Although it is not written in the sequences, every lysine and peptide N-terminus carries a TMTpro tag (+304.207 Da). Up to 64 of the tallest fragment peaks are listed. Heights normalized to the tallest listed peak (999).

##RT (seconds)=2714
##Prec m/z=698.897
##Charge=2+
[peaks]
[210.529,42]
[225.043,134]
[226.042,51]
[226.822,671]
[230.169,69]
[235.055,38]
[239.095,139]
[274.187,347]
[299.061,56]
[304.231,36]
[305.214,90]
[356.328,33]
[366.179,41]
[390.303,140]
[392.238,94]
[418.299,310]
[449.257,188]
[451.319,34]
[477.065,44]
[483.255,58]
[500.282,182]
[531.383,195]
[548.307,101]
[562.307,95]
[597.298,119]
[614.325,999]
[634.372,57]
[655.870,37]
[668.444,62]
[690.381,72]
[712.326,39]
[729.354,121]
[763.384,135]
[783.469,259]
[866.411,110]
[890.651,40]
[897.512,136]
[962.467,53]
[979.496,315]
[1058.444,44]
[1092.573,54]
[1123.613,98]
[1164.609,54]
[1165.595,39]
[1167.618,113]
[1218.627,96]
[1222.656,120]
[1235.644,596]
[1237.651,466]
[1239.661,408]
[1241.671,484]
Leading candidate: ILHDNPEVR - secure
Modified residues: only the fixed ones; Molecular formula: C55[13C]7H102N16[15N]2O18; Matched intensity: 50%; Bonds covered: 6 of 8; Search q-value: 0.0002; Organism: Bdellovibrio bacteriovorus; Residues whose order the peaks leave open: P6-E7, V8-R9
Ions assigned:
274.19	y2
305.21	intact tag
366.18	int LHD
390.30	a1
392.24	b4^2
418.30	b1
449.26	b5^2
483.26	y4-NH3
500.28	y4
531.38	b2
562.31	b7^2
597.30	y5-NH3
614.33	y5
668.44	b3
690.38	parent-NH3^2
712.33	y6-NH3
729.35	y6
783.47	b4
866.41	y7
897.51	b5
962.47	y8-NH3
979.50	y8
1123.61	b7

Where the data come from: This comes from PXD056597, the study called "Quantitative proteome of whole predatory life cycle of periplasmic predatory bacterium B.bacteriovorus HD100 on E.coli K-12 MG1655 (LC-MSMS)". Sample species: Bdellovibrio bacteriovorus HD100. The protease used was trypsin. The data come from Orbitrap Fusion Lumos.